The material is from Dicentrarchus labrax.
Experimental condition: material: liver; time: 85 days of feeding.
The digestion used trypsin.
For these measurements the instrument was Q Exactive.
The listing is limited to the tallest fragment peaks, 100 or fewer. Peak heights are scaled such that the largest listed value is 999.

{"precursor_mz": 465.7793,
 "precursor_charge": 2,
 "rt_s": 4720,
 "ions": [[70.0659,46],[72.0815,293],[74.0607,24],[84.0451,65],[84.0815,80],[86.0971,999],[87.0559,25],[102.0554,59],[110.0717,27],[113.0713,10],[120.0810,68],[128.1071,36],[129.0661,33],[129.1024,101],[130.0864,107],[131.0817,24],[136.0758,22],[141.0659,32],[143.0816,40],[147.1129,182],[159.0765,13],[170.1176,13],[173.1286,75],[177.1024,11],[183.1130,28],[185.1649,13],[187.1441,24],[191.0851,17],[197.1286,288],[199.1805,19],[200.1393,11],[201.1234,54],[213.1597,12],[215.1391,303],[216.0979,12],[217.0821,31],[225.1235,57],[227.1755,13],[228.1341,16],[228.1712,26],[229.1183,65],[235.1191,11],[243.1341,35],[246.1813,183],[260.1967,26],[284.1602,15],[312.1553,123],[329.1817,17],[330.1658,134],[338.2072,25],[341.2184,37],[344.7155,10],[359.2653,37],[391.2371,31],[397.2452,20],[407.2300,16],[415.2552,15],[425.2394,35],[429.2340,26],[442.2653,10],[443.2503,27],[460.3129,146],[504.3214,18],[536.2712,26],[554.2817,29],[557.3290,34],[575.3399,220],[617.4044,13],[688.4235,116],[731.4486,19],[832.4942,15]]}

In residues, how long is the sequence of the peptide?
Length: 8 residues.

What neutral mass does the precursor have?
929.544 Da; that is (m/z − 1.00728) times 2.

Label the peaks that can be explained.
86.0971 immonium L/I, 215.1391 a2, 72.0815 immonium V, 575.3399 y5, 246.1813 y2, 147.1129 y1, 460.3129 y4, 330.1658 internal LDT, 312.1553 internal LDT-H2O, 688.4235 y6, 130.0864 y1-NH3, 129.1024 y1-H2O, 84.0815 immonium K-NH3, 229.1183 internal LD, 84.0451 immonium E-H2O, 102.0554 a1, 225.1235 b2-H2O, 201.1234 internal LD-CO, 359.2653 y3, 243.1341 b2, 557.3290 y5-H2O, 217.0821 internal DT, 554.2817 b5-H2O, 443.2503 internal LLDT, 228.1712 y2-H2O, 429.2340 internal DTIV, 338.2072 b3-H2O, 74.0607 immonium T, 199.1805 internal LL-CO, 227.1755 internal LL, 185.1649 internal IV-CO, 213.1597 internal IV, 344.7155 y6++

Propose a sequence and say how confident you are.
ELLDTIVK
Est. probability: 0.99

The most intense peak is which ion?
m/z 86.0971 is assigned as immonium L/I, that is, the immonium ion of leucine or isoleucine.

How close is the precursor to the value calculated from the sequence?
The error is +0.8 ppm, given a calculated m/z of 465.7790.

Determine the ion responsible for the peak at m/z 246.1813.
You are looking at y2 at m/z 246.1813, which corresponds to the last 2 residues (VK), charge 1+.